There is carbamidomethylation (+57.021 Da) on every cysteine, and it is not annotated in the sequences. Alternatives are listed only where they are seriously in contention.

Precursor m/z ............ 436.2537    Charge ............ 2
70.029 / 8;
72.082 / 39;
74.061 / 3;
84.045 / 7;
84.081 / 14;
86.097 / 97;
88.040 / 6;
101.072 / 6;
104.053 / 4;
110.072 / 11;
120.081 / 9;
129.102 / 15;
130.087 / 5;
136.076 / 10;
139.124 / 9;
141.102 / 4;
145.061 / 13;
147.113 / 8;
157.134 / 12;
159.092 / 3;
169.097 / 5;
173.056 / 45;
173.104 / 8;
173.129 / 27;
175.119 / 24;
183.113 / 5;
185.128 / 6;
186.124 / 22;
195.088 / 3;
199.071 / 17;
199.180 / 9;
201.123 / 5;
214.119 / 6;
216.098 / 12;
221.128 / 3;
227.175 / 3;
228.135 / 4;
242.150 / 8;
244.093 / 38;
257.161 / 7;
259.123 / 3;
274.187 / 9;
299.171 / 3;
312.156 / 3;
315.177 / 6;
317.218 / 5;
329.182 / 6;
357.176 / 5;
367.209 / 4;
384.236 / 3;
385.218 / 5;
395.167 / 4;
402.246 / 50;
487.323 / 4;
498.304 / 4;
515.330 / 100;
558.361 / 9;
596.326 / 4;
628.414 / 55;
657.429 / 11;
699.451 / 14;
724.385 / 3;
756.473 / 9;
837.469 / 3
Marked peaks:
m/z 175.119: y1+
m/z 274.187: y2+
m/z 402.246: y3+
m/z 515.330: y4+
m/z 628.414: y5+
m/z 699.451: y6+
m/z 756.473: y7+
m/z 173.056: b2+
m/z 244.093: b3+
m/z 357.176: b4+
m/z 257.161: y2-NH3+
m/z 384.236: y3-H2O+
m/z 385.218: y3-NH3+
m/z 498.304: y4-NH3+
m/z 88.040: a1+
m/z 145.061: a2+
m/z 216.098: a3+
m/z 329.182: a4+
m/z 157.134: int AL-CO
m/z 185.128: int AL
m/z 199.180: int LI-CO
m/z 227.175: int LI
m/z 228.135: int QV
m/z 242.150: int IQ
m/z 72.082: imm(V)
m/z 84.045: imm(Q-NH3)
m/z 86.097: imm(L/I)
m/z 101.072: imm(Q)
First choice: N(deam)GALIQVR
Estimated probability: 99%
Calculated mass: 870.4923 Da | Intensity explained: 69% | Order taken from the database: none

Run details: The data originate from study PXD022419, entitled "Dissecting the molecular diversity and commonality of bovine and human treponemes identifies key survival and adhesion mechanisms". Recorded for this sample: organism: Treponema phagedenis; material: cell pellet. Enzyme used for proteolysis: trypsin. MS/MS acquired on Q Exactive.